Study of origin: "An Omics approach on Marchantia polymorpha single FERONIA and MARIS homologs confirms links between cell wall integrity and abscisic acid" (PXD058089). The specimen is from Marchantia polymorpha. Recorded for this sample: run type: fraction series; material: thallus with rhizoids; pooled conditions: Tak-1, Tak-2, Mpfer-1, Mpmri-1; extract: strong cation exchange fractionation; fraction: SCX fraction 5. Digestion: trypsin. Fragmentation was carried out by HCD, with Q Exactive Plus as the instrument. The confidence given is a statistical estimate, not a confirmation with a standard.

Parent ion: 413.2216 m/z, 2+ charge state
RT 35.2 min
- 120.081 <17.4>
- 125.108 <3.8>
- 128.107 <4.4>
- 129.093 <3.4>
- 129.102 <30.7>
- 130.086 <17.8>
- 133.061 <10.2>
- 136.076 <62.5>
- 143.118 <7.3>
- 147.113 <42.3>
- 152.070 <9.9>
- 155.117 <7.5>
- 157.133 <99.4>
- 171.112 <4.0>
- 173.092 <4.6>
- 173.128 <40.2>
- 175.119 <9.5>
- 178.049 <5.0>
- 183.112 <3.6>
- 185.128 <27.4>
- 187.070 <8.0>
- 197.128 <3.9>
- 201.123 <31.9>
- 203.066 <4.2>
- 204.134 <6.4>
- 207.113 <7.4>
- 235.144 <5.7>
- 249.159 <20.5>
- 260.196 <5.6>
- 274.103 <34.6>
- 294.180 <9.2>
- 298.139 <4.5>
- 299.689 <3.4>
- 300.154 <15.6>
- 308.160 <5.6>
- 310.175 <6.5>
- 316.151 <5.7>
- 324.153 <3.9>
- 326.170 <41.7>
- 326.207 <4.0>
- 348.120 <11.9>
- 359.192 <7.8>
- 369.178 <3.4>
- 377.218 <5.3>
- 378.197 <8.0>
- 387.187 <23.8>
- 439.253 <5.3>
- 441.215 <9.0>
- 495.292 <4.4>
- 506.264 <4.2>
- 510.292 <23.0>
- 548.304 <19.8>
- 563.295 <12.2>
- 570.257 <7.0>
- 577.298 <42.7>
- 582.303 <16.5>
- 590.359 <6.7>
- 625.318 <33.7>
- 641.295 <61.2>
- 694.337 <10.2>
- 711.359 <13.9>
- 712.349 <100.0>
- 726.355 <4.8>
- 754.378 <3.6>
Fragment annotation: 147.113 = y1+, 510.292 = y4+, 625.318 = y5+, 712.349 = y6+, 201.123 = b2+, 316.151 = b3+, 129.102 = y1-H2O+, 130.086 = y1-NH3+, 694.337 = y6-H2O+, 183.112 = b2-H2O+, 298.139 = b3-H2O+, 173.128 = a2+, 136.076 = Imm-Y
Leading candidate: LSDYLSK
How sure: 0.80
Alternative assignments: SLDSLYK (prob. 0.10)
Different peptides fit this precursor.
Measured neutral mass: 824.429 Da